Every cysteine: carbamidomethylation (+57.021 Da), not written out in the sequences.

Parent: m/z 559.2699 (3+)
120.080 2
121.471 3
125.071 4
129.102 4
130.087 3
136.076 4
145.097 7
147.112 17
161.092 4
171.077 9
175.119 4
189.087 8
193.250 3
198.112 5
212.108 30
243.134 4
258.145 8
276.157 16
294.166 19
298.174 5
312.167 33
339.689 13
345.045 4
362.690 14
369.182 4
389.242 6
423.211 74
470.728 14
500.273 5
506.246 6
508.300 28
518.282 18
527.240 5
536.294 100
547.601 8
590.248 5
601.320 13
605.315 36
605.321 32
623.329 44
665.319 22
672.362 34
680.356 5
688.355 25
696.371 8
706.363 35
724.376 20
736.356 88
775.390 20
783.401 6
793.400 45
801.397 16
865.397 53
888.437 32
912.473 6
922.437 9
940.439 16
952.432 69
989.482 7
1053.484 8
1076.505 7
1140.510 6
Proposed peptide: RHELSTSEAM[Oxidation]ELEK
Match probability: 99%
Other candidates: none
Elemental formula: C68H114N20O27S
Calculated monoisotopic mass: 1674.7883 Da
Protein's organism: Trichoplusia ni
Stretches of unproven order: R1-H2
Labelled peaks: y1+ at 147.11; y2+ at 276.16; y3+ at 389.24; y4+ at 518.28; y5+ at 665.32; y6+ at 736.36; y7+ at 865.40; y8+ at 952.43; y9+ at 1053.48; y9++ at 527.24; y10+ at 1140.51; b2+ at 294.17; b3+ at 423.21; b3++ at 212.11; b4+ at 536.29; b5+ at 623.33; b5++ at 312.17; b6+ at 724.38; b6++ at 362.69; b8+ at 940.44; b8++ at 470.73; b9++ at 506.25; y1-H2O+ at 129.10; y1-NH3+ at 130.09; y2-H2O+ at 258.15; y4-H2O+ at 500.27; y5-CH4SO+ at 601.32; y6-CH4SO+ at 672.36; y7-CH4SO+ at 801.40; y8-CH4SO+ at 888.44; y9-CH4SO+ at 989.48; y10-CH4SO+ at 1076.51; b5-H2O+ at 605.32; b6-H2O+ at 706.36; b7-H2O+ at 793.40; b8-H2O+ at 922.44; a4+ at 508.30; internal ST-CO at 161.09; internal ST-H2O at 171.08; internal ST at 189.09; internal EL at 243.13

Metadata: The study's record names Spodoptera frugiperda and Trichoplusia ni. Sample details: strain: High Five; material: cells; extract: tryptic peptides, high pH reversed-phase prefractionated; method: MaxQuant Andromeda peak list, HCD FTMS. Proteins were digested with trypsin. Fragments with a clear isotope pattern were recalculated as singly charged ions.